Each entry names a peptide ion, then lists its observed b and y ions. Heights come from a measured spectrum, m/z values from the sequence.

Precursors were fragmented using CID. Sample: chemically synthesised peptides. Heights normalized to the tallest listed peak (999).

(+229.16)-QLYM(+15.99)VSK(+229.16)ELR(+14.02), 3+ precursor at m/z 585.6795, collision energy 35
mz=783.952 | y=120 | assignment=b9++; mz=781.412 | y=30 | assignment=b4+; mz=727.410 | y=999 | assignment=b8++; mz=699.405 | y=70 | assignment=y9++; mz=662.889 | y=50 | assignment=b7++
mz=642.863 | y=10 | assignment=y8++; mz=634.376 | y=50 | assignment=b3+; mz=561.331 | y=10 | assignment=y7++; mz=487.813 | y=50 | assignment=y6++; mz=471.313 | y=100 | assignment=b2+
mz=438.279 | y=20 | assignment=y5++; mz=394.763 | y=20 | assignment=y4++; mz=358.229 | y=60 | assignment=b1+; mz=302.219 | y=490 | assignment=y2+; mz=189.135 | y=80 | assignment=y1+

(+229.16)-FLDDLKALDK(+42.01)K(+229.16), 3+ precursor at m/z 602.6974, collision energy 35
mz=1260.704 | y=10 | assignment=b9+; mz=1145.677 | y=20 | assignment=b8+; mz=1032.593 | y=70 | assignment=b7+; mz=961.556 | y=40 | assignment=b6+; mz=845.529 | y=180 | assignment=y5+
mz=833.461 | y=10 | assignment=b5+; mz=774.492 | y=340 | assignment=y4+; mz=715.908 | y=350 | assignment=b10++; mz=715.427 | y=80 | assignment=y10++; mz=661.408 | y=999 | assignment=y3+
mz=658.885 | y=490 | assignment=y9++; mz=630.855 | y=410 | assignment=b9++; mz=573.342 | y=789 | assignment=b8++; mz=546.381 | y=599 | assignment=y2+; mz=543.858 | y=30 | assignment=y7++
mz=516.800 | y=619 | assignment=b7++; mz=490.323 | y=130 | assignment=b2+; mz=487.316 | y=20 | assignment=y6++; mz=481.281 | y=200 | assignment=b6++; mz=423.268 | y=70 | assignment=y5++
mz=387.750 | y=110 | assignment=y4++; mz=377.239 | y=140 | assignment=b1+; mz=376.276 | y=749 | assignment=y1+; mz=331.208 | y=80 | assignment=y3++; mz=273.694 | y=40 | assignment=y2++

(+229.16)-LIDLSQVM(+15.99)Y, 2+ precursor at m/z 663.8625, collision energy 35
mz=1145.644 | y=45 | assignment=b8+; mz=998.608 | y=999 | assignment=b7+; mz=984.471 | y=15 | assignment=y8+; mz=899.540 | y=477 | assignment=b6+; mz=871.387 | y=45 | assignment=y7+
mz=771.481 | y=179 | assignment=b5+; mz=756.360 | y=30 | assignment=y6+; mz=684.449 | y=298 | assignment=b4+; mz=643.276 | y=149 | assignment=y5+; mz=571.365 | y=60 | assignment=b3+
mz=556.244 | y=134 | assignment=y4+; mz=456.338 | y=104 | assignment=b2+; mz=428.185 | y=179 | assignment=y3+; mz=343.254 | y=30 | assignment=b1+; mz=329.117 | y=507 | assignment=y2+

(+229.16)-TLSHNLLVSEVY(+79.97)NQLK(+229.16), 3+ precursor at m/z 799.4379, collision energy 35
mz=1501.786 | y=20 | assignment=y10+; mz=1422.815 | y=20 | assignment=b11+; mz=1388.702 | y=110 | assignment=y9+; mz=1323.747 | y=40 | assignment=b10+; mz=1289.634 | y=490 | assignment=y8+
mz=1202.602 | y=30 | assignment=y7+; mz=1194.704 | y=50 | assignment=b9+; mz=1107.672 | y=360 | assignment=b8+; mz=1073.559 | y=370 | assignment=y6+; mz=1033.548 | y=20 | assignment=y15++
mz=1011.019 | y=979 | assignment=b15++; mz=1008.604 | y=190 | assignment=b7+; mz=977.006 | y=110 | assignment=y14++; mz=974.491 | y=709 | assignment=y5+; mz=954.477 | y=999 | assignment=b14++
mz=933.490 | y=30 | assignment=y13++; mz=895.520 | y=140 | assignment=b6+; mz=890.448 | y=350 | assignment=b13++; mz=864.960 | y=30 | assignment=y12++; mz=833.426 | y=589 | assignment=b12++
mz=782.436 | y=360 | assignment=b5+; mz=751.397 | y=210 | assignment=y10++; mz=731.461 | y=430 | assignment=y4+; mz=711.911 | y=649 | assignment=b11++; mz=694.855 | y=50 | assignment=y9++
mz=668.393 | y=140 | assignment=b4+; mz=662.377 | y=350 | assignment=b10++; mz=645.321 | y=130 | assignment=y8++; mz=617.418 | y=220 | assignment=y3+; mz=601.805 | y=50 | assignment=y7++
mz=597.856 | y=140 | assignment=b9++; mz=554.340 | y=939 | assignment=b8++; mz=537.283 | y=50 | assignment=y6++; mz=531.334 | y=100 | assignment=b3+; mz=504.806 | y=789 | assignment=b7++
mz=489.360 | y=559 | assignment=y2+; mz=448.264 | y=849 | assignment=b6++; mz=444.302 | y=50 | assignment=b2+; mz=391.722 | y=669 | assignment=b5++; mz=376.276 | y=759 | assignment=y1+
mz=334.700 | y=80 | assignment=b4++; mz=331.218 | y=30 | assignment=b1+

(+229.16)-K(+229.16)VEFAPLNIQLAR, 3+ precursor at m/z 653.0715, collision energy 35
mz=1370.779 | y=40 | assignment=y12+; mz=1271.711 | y=50 | assignment=y11+; mz=1243.781 | y=10 | assignment=b7+; mz=1142.668 | y=170 | assignment=y10+; mz=1033.645 | y=150 | assignment=b5+
mz=995.600 | y=150 | assignment=y9+; mz=962.608 | y=60 | assignment=b4+; mz=924.562 | y=599 | assignment=y8+; mz=892.048 | y=90 | assignment=b12++; mz=856.529 | y=110 | assignment=b11++
mz=827.510 | y=70 | assignment=y7+; mz=815.539 | y=40 | assignment=b3+; mz=799.987 | y=330 | assignment=b10++; mz=735.958 | y=230 | assignment=b9++; mz=714.426 | y=190 | assignment=y6+
mz=686.497 | y=10 | assignment=b2+; mz=679.416 | y=529 | assignment=b8++; mz=622.394 | y=200 | assignment=b7++; mz=600.383 | y=70 | assignment=y5+; mz=587.428 | y=30 | assignment=b1+
mz=565.852 | y=80 | assignment=b6++; mz=517.326 | y=999 | assignment=b5++; mz=498.303 | y=20 | assignment=y9++; mz=487.299 | y=70 | assignment=y4+; mz=481.807 | y=470 | assignment=b4++
mz=462.785 | y=110 | assignment=y8++; mz=408.273 | y=739 | assignment=b3++; mz=359.240 | y=20 | assignment=y3+; mz=343.752 | y=130 | assignment=b2++; mz=294.218 | y=100 | assignment=b1++
mz=246.156 | y=10 | assignment=y2+

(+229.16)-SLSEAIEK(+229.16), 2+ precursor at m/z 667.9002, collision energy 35
mz=1018.598 | y=460 | assignment=y7+; mz=959.525 | y=919 | assignment=b7+; mz=905.514 | y=979 | assignment=y6+; mz=830.482 | y=689 | assignment=b6+; mz=818.482 | y=370 | assignment=y5+
mz=717.398 | y=759 | assignment=b5+; mz=689.440 | y=999 | assignment=y4+; mz=646.361 | y=969 | assignment=b4+; mz=618.402 | y=749 | assignment=y3+; mz=517.318 | y=350 | assignment=b3+
mz=505.318 | y=699 | assignment=y2+; mz=430.286 | y=420 | assignment=b2+; mz=376.276 | y=799 | assignment=y1+; mz=317.202 | y=380 | assignment=b1+

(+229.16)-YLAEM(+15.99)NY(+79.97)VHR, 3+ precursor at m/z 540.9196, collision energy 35
mz=1309.574 | y=30 | assignment=b8+; mz=967.476 | y=70 | assignment=b6+; mz=915.354 | y=60 | assignment=y6+; mz=853.433 | y=210 | assignment=b5+; mz=768.319 | y=609 | assignment=y5+
mz=723.820 | y=250 | assignment=b9++; mz=706.397 | y=999 | assignment=b4+; mz=654.276 | y=410 | assignment=y4+; mz=614.763 | y=20 | assignment=y9++; mz=577.355 | y=879 | assignment=b3+
mz=558.221 | y=30 | assignment=y8++; mz=522.702 | y=470 | assignment=y7++; mz=506.318 | y=509 | assignment=b2+; mz=458.181 | y=509 | assignment=y6++; mz=411.246 | y=759 | assignment=y3+
mz=393.234 | y=140 | assignment=b1+; mz=384.663 | y=180 | assignment=y5++; mz=327.642 | y=90 | assignment=y4++; mz=312.178 | y=320 | assignment=y2+; mz=175.119 | y=180 | assignment=y1+

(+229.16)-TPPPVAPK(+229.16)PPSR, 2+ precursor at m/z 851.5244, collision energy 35
mz=1371.831 | y=310 | assignment=y11+; mz=1274.778 | y=60 | assignment=y10+; mz=1246.792 | y=10 | assignment=b8+; mz=1177.725 | y=70 | assignment=y9+; mz=981.604 | y=40 | assignment=y7+
mz=910.567 | y=100 | assignment=y6+; mz=792.482 | y=20 | assignment=b6+; mz=686.419 | y=999 | assignment=y11++; mz=637.893 | y=160 | assignment=y10++; mz=589.366 | y=100 | assignment=y9++
mz=456.257 | y=30 | assignment=y4+; mz=331.218 | y=100 | assignment=b1+

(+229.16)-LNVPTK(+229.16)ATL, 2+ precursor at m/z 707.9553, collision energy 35
mz=1072.656 | y=300 | assignment=y8+; mz=958.613 | y=130 | assignment=y7+; mz=859.545 | y=999 | assignment=y6+; mz=762.492 | y=30 | assignment=y5+; mz=754.466 | y=30 | assignment=b5+
mz=661.445 | y=50 | assignment=y4+; mz=653.418 | y=10 | assignment=b4+; mz=642.408 | y=310 | assignment=b8++; mz=591.884 | y=290 | assignment=b7++; mz=556.366 | y=769 | assignment=b3+
mz=457.297 | y=440 | assignment=b2+; mz=430.276 | y=20 | assignment=y6++; mz=343.254 | y=140 | assignment=b1+

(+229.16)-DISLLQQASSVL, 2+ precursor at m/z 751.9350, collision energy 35
mz=1185.668 | y=200 | assignment=b9+; mz=1098.636 | y=399 | assignment=b8+; mz=1045.589 | y=200 | assignment=y10+; mz=1027.599 | y=399 | assignment=b7+; mz=899.540 | y=599 | assignment=b6+
mz=845.473 | y=399 | assignment=y8+; mz=771.481 | y=999 | assignment=b5+; mz=732.389 | y=599 | assignment=y7+; mz=658.397 | y=399 | assignment=b4+; mz=604.330 | y=399 | assignment=y6+
mz=458.281 | y=200 | assignment=b2+; mz=405.234 | y=200 | assignment=y4+

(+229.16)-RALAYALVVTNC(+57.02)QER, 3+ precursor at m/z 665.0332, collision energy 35
mz=1189.599 | y=20 | assignment=y10+; mz=1186.751 | y=40 | assignment=b9+; mz=1118.562 | y=40 | assignment=y9+; mz=1087.682 | y=150 | assignment=b8+; mz=1005.478 | y=240 | assignment=y8+
mz=988.614 | y=310 | assignment=b7+; mz=909.990 | y=110 | assignment=b14++; mz=906.410 | y=689 | assignment=y7+; mz=875.530 | y=250 | assignment=b6+; mz=845.469 | y=70 | assignment=b13++
mz=807.341 | y=859 | assignment=y6+; mz=804.493 | y=80 | assignment=b5+; mz=781.440 | y=70 | assignment=b12++; mz=768.896 | y=30 | assignment=y13++; mz=712.354 | y=10 | assignment=y12++
mz=706.294 | y=340 | assignment=y5+; mz=701.424 | y=100 | assignment=b11++; mz=644.403 | y=420 | assignment=b10++; mz=641.430 | y=60 | assignment=b4+; mz=595.303 | y=30 | assignment=y10++
mz=593.879 | y=559 | assignment=b9++; mz=592.251 | y=160 | assignment=y4+; mz=570.393 | y=30 | assignment=b3+; mz=559.785 | y=30 | assignment=y9++; mz=544.345 | y=999 | assignment=b8++
mz=503.243 | y=30 | assignment=y8++; mz=494.811 | y=849 | assignment=b7++; mz=457.308 | y=10 | assignment=b2+; mz=453.709 | y=50 | assignment=y7++; mz=438.269 | y=360 | assignment=b6++
mz=432.220 | y=50 | assignment=y3+; mz=404.174 | y=30 | assignment=y6++; mz=402.750 | y=100 | assignment=b5++; mz=386.271 | y=20 | assignment=b1+; mz=353.650 | y=10 | assignment=y5++
mz=321.218 | y=10 | assignment=b4++; mz=304.162 | y=20 | assignment=y2+; mz=285.700 | y=20 | assignment=b3++

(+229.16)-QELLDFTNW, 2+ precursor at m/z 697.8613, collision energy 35
mz=1190.625 | y=774 | assignment=b8+; mz=1076.583 | y=935 | assignment=b7+; mz=1037.494 | y=32 | assignment=y8+; mz=975.535 | y=999 | assignment=b6+; mz=908.451 | y=64 | assignment=y7+
mz=828.466 | y=935 | assignment=b5+; mz=795.367 | y=145 | assignment=y6+; mz=713.440 | y=983 | assignment=b4+; mz=682.283 | y=322 | assignment=y5+; mz=600.355 | y=306 | assignment=b3+
mz=567.256 | y=290 | assignment=y4+; mz=487.271 | y=113 | assignment=b2+; mz=420.188 | y=322 | assignment=y3+; mz=358.229 | y=48 | assignment=b1+; mz=319.140 | y=403 | assignment=y2+
mz=205.097 | y=81 | assignment=y1+

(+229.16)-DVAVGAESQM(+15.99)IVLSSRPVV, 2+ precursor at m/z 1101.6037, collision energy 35
mz=1858.010 | y=200 | assignment=y18+; mz=1758.942 | y=100 | assignment=y17+; mz=1687.905 | y=100 | assignment=y16+; mz=1588.836 | y=500 | assignment=y15+; mz=1558.835 | y=200 | assignment=b13+
mz=1531.815 | y=100 | assignment=y14+; mz=1460.778 | y=100 | assignment=y13+; mz=1445.751 | y=200 | assignment=b12+; mz=1346.682 | y=200 | assignment=b11+; mz=1331.735 | y=300 | assignment=y12+
mz=1244.703 | y=100 | assignment=y11+; mz=1233.598 | y=100 | assignment=b10+; mz=1116.645 | y=100 | assignment=y10+; mz=1086.563 | y=300 | assignment=b9+; mz=1043.064 | y=999 | assignment=b18++
mz=993.530 | y=200 | assignment=b17++; mz=969.609 | y=300 | assignment=y9+; mz=958.504 | y=300 | assignment=b8+; mz=945.004 | y=500 | assignment=b16++; mz=929.509 | y=300 | assignment=y18++
mz=871.472 | y=699 | assignment=b7+; mz=856.525 | y=500 | assignment=y8+; mz=844.456 | y=200 | assignment=y16++; mz=757.457 | y=500 | assignment=y7+; mz=742.430 | y=400 | assignment=b6+
mz=671.393 | y=300 | assignment=b5+; mz=644.373 | y=500 | assignment=y6+; mz=614.371 | y=699 | assignment=b4+; mz=557.341 | y=100 | assignment=y5+; mz=515.303 | y=699 | assignment=b3+
mz=444.266 | y=400 | assignment=b2+; mz=345.197 | y=400 | assignment=b1+